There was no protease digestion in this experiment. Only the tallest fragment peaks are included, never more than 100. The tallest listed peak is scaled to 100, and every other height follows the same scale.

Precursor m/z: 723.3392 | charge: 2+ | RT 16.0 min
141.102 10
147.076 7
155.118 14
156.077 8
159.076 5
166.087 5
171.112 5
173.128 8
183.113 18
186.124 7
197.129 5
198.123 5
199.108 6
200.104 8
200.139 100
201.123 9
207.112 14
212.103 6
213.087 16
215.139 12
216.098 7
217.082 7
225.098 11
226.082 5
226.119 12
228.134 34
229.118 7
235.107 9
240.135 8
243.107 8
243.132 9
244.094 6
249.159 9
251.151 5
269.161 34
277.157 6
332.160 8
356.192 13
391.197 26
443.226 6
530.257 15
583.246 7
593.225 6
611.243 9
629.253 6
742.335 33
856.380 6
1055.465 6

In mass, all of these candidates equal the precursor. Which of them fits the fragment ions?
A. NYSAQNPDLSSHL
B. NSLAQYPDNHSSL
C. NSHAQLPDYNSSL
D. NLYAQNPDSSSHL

D (NLYAQNPDSSSHL). Looking at matched b and y ions, we get 3 for A, 1 for B, 0 for C and 9 for D.

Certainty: firm
Peak annotations: 200.104 internal AQ | 200.139 a2 | 207.112 internal YA-CO | 212.103 internal NP | 213.087 internal PD | 225.098 internal SH | 228.134 b2 | 235.107 internal YA | 243.107 internal QN | 249.159 internal LY-CO | 251.151 y2-H2O | 269.161 y2 | 277.157 internal LY | 356.192 y3 | 391.197 b3 | 443.226 y4 | 530.257 y5 | 611.243 internal PDSSSH | 742.335 y7 | 856.380 y8 | 1055.465 y10